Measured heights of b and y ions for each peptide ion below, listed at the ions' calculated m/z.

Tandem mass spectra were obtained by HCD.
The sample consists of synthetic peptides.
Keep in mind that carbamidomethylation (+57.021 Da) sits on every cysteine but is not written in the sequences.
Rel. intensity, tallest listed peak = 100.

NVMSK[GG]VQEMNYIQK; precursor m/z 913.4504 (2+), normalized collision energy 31
(214.1186, 71%) = b2
(275.1714, 21%) = y2
(345.1591, 33%) = b3
(388.2554, 21%) = y3
(697.8585, 19%) = y10²⁺
(741.3745, 22%) = y11²⁺
(796.4022, 20%) = y6
(806.8947, 67%) = y12²⁺
(856.4290, 37%) = y13²⁺
(925.4448, 38%) = y7
(1053.5034, 100%) = y8
(1152.5718, 90%) = y9
(1394.7097, 20%) = y10
(1481.7417, 52%) = y11
(1612.7822, 30%) = y12

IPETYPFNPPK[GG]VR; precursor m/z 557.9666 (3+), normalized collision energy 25
(175.1190, 2%) = y1
(211.1441, 3%) = b2
(274.1874, 2%) = y2
(307.1927, 5%) = y4²⁺
(340.1867, 2%) = b3
(355.7190, 100%) = y5²⁺
(412.7405, 10%) = y6²⁺
(441.2344, 3%) = b4
(516.3253, 2%) = y3
(534.8011, 5%) = y8²⁺
(604.2977, 39%) = b5
(613.3780, 50%) = y4
(616.3328, 3%) = y9²⁺
(701.3505, 8%) = b6
(710.4308, 85%) = y5
(731.3779, 2%) = y11²⁺
(779.9042, 10%) = y12²⁺
(824.4737, 18%) = y6
(848.4189, 30%) = b7
(962.4618, 25%) = b8
(971.5421, 1%) = y7
(1068.5948, 3%) = y8

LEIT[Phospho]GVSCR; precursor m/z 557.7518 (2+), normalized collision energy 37
(175.1190, 19%) = y1
(243.1339, 100%) = b2
(261.1287, 1%) = y4²⁺
(335.1496, 9%) = y2
(356.2180, 1%) = b3
(422.1816, 79%) = y3
(521.2501, 25%) = y4
(578.2715, 85%) = y5
(759.2855, 3%) = y6

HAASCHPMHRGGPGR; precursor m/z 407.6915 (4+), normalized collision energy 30
(175.1190, 2%) = y1
(209.1033, 15%) = b2
(280.1404, 2%) = b3
(300.1722, 2%) = y6²⁺
(322.1680, 13%) = y9³⁺
(332.6346, 3%) = b6²⁺
(367.1725, 2%) = b4
(367.8543, 4%) = y10³⁺
(368.7017, 14%) = y7²⁺
(434.2220, 21%) = y8²⁺
(443.2361, 7%) = y5
(450.2085, 2%) = y12³⁺
(473.8875, 4%) = y13³⁺
(482.7483, 100%) = y9²⁺
(497.5666, 5%) = y14³⁺
(527.2031, 14%) = b5
(551.2778, 8%) = y10²⁺
(631.2931, 2%) = y11²⁺
(664.2620, 2%) = b6
(674.8091, 8%) = y12²⁺

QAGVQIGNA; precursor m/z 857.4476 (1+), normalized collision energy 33
(200.1030, 11%) = b2
(204.0979, 8%) = y2
(257.1244, 100%) = b3
(261.1194, 11%) = y3
(356.1928, 45%) = b4
(374.2034, 26%) = y4
(484.2514, 50%) = b5
(502.2620, 6%) = y5
(597.3355, 30%) = b6
(654.3569, 5%) = b7
(768.3999, 6%) = b8

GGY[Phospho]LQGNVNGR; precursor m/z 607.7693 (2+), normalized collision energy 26
(175.1190, 3%) = y1
(232.1404, 12%) = y2
(346.1833, 27%) = y3
(358.0799, 75%) = b3
(372.6910, 1%) = y7²⁺
(429.2330, 1%) = y8²⁺
(445.2518, 16%) = y4
(471.1639, 34%) = b4
(550.7479, 3%) = y9²⁺
(559.2947, 11%) = y5
(579.2586, 2%) = y10²⁺
(599.2225, 35%) = b5
(616.3162, 100%) = y6
(656.2440, 4%) = b6
(744.3748, 58%) = y7
(770.2869, 4%) = b7
(857.4588, 26%) = y8
(869.3553, 6%) = b8
(983.3983, 2%) = b9

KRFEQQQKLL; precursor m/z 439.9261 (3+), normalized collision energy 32
(132.1019, 100%) = y1
(216.6395, 2%) = b3²⁺
(245.1860, 34%) = y2
(281.1608, 25%) = b4²⁺
(285.2033, 16%) = b2
(345.1901, 27%) = b5²⁺
(373.2809, 25%) = y3
(409.2194, 50%) = b6²⁺
(432.2718, 5%) = b3
(473.2487, 34%) = b7²⁺
(501.3395, 9%) = y4
(517.2875, 5%) = y8²⁺
(537.2961, 55%) = b8²⁺
(561.3143, 55%) = b4
(593.8382, 55%) = b9²⁺
(595.3380, 5%) = y9²⁺
(629.3981, 7%) = y5
(689.3729, 57%) = b5
(817.4315, 48%) = b6
(945.4901, 55%) = b7
(1073.5851, 2%) = b8

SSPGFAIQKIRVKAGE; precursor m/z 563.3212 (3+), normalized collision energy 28
(175.0713, 33%) = b2
(571.3562, 17%) = y10²⁺
(606.8748, 25%) = y11²⁺
(680.4090, 17%) = y12²⁺
(708.9197, 42%) = y13²⁺
(757.4461, 100%) = y14²⁺

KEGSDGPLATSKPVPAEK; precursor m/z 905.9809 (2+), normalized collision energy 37
(147.1128, 5%) = y1
(258.1448, 21%) = b2
(276.1554, 18%) = y2
(315.1663, 3%) = b3
(347.1925, 11%) = y3
(444.2453, 100%) = y4
(517.2253, 12%) = b5
(543.3137, 4%) = y5
(619.3611, 2%) = y12²⁺
(640.3665, 20%) = y6
(768.4614, 3%) = y7
(784.3835, 6%) = b8
(855.4207, 10%) = b9
(1027.5782, 5%) = y10
(1043.5004, 3%) = b11
(1171.5953, 7%) = b12
(1237.7151, 3%) = y12
(1268.6481, 3%) = b13
(1294.7366, 8%) = y13
(1367.7166, 7%) = b14
(1553.8170, 3%) = y16

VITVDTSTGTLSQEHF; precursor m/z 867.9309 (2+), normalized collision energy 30
(166.0863, 17%) = y1
(213.1598, 89%) = b2
(303.1452, 40%) = y2
(314.2074, 61%) = b3
(432.1878, 16%) = y3
(560.2463, 12%) = y4
(647.2784, 49%) = y5
(760.3624, 21%) = y6
(785.3914, 11%) = b15²⁺
(861.4101, 26%) = y7
(918.4316, 65%) = y8
(1019.4792, 49%) = y9
(1106.5112, 47%) = y10
(1207.5590, 54%) = y11
(1322.5859, 100%) = y12
(1421.6543, 23%) = y13
(1522.7020, 37%) = y14

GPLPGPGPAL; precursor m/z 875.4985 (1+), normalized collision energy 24
(454.2660, 15%) = y5
(511.2875, 2%) = y6
(576.3140, 6%) = b7
(608.3402, 100%) = y7
(721.4243, 5%) = y8
(744.4039, 6%) = b9

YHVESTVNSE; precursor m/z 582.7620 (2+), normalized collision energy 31
(148.0604, 48%) = y1
(235.0925, 100%) = y2
(301.1295, 76%) = b2
(400.1979, 75%) = b3
(529.2405, 30%) = b4
(717.3203, 62%) = b6
(816.3887, 20%) = b7
(930.4316, 31%) = b8